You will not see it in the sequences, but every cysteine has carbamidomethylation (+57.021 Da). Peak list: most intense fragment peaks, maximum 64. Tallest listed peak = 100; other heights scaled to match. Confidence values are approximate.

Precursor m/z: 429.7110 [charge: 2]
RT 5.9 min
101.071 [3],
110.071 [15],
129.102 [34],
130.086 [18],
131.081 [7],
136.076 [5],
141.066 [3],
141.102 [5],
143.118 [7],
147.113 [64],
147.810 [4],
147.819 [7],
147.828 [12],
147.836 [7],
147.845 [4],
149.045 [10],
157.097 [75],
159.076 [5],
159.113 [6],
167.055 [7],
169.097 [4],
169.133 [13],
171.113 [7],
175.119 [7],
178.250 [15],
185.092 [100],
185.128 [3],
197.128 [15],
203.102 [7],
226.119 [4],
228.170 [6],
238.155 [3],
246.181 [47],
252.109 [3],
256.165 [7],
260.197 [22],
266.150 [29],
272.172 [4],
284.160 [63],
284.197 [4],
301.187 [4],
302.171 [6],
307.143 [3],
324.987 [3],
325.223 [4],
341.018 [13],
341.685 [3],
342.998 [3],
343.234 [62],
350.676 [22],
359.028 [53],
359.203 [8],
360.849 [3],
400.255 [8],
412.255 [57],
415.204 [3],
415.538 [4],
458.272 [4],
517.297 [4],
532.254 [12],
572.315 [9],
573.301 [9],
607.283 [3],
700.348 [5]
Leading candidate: SAPAPQCK
Posterior probability: 40%
Alternatives: nothing close
Neutral mass: 857.407 Da
Fragment matches: 101.071 is immonium Q; 129.102 is y1-H2O; 130.086 is y1-NH3; 131.081 is a2; 141.066 is b2-H2O; 147.113 is y1; 159.076 is b2; 307.143 is y2; 350.676 is y6 2+; 532.254 is y4; 700.348 is y6

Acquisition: organism=Homo sapiens. Enzymatic digestion was performed using trypsin. These are HCD spectra acquired on Orbitrap Fusion Lumos.